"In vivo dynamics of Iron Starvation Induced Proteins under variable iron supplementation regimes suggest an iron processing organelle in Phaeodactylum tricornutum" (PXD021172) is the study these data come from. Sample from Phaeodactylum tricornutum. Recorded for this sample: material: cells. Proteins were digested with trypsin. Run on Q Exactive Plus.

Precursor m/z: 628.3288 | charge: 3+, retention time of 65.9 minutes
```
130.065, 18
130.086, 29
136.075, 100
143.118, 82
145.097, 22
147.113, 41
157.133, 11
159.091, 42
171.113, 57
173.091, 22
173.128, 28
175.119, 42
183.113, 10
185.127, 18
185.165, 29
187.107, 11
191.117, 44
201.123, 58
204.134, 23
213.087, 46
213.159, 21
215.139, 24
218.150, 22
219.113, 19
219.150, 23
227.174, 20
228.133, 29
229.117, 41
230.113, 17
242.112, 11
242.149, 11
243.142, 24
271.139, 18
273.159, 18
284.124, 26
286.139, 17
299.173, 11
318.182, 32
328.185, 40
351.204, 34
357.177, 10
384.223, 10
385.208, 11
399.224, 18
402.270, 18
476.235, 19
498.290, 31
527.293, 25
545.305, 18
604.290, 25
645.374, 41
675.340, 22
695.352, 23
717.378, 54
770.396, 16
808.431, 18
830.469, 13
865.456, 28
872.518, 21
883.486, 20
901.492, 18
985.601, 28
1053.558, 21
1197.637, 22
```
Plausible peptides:
* VAFVAGVADSTGYGWAIAK, 0.99
Calculated mass: 1881.9625 Da; Precursor error: +1.1 ppm; Explained intensity: 39%; Cleavages seen: 9 of 18; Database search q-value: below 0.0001; Protein: Enoyl-[acyl-carrier-protein] reductase (NADH) (PTTT1_LOCUS28402, A0A8J9S8F9); Residues: 11-29; Organism: Phaeodactylum tricornutum; Measured neutral mass: 1881.965 Da; Order taken from the database: V1-A2, V4-G6, V7-T11, G14-W15, A16-I17
Identified fragments:
- y1, 147.113
- y2, 218.150
- y4, 402.270
- y6, 645.374
- y7, 808.431
- y8, 865.456
- b2, 171.113
- b3, 318.182
- b6, 545.305
- y1-NH3, 130.086
- y2-NH3, 201.123
- b6-H2O, 527.293
- a2, 143.118
- int(VAG), 228.133
- int(VAD), 286.139
- int(AGVA), 299.173
- immonium Y, 136.075
- immonium W, 159.091